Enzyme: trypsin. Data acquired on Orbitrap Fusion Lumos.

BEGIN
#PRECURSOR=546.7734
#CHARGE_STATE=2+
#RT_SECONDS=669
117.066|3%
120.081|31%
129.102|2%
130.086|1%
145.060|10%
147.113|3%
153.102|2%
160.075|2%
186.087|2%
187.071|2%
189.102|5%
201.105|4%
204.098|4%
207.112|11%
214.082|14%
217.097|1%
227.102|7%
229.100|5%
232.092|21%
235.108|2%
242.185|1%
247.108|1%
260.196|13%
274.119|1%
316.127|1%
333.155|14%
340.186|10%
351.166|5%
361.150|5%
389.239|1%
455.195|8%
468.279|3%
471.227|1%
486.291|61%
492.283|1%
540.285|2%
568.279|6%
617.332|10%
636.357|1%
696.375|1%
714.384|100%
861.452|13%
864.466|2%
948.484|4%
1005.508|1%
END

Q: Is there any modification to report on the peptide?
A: Nope.

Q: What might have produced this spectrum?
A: SGSFPMPELK, probability 0.99

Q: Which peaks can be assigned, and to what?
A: y1 +K 147.113; y2 +L 260.196; y3 +E 389.239; y4 +P 486.291; y5 +M 617.332; y6 +P 714.384; y7 +F 861.452; y8 +S 948.484; y9 +G 1005.508; b2 +SG 145.060; b3 +S 232.092; y1-H2O 129.102; y1-NH3 130.086; y2-H2O 242.185; y4-H2O 468.279; y6-H2O 696.375; b3-H2O 214.082; b4-H2O 361.150; a2 117.066; a3 204.098; int(PM-CO) 201.105; int(SF-CO) 207.112; int(SF-H2O) 217.097; int(PE) 227.102; int(PM) 229.100; int(SF) 235.108; int(PEL) 340.186; int(PMPE) 455.195; int(MPEL) 471.227; int(PMPEL) 568.279; immonium F 120.081

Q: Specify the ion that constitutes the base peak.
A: At m/z 714.384: y6, corresponding to the last 6 residues (PMPELK), charge 1+.

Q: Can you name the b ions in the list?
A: b2 and b3.

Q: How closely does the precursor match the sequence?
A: Expected m/z 546.7733; deviation +0.1 ppm.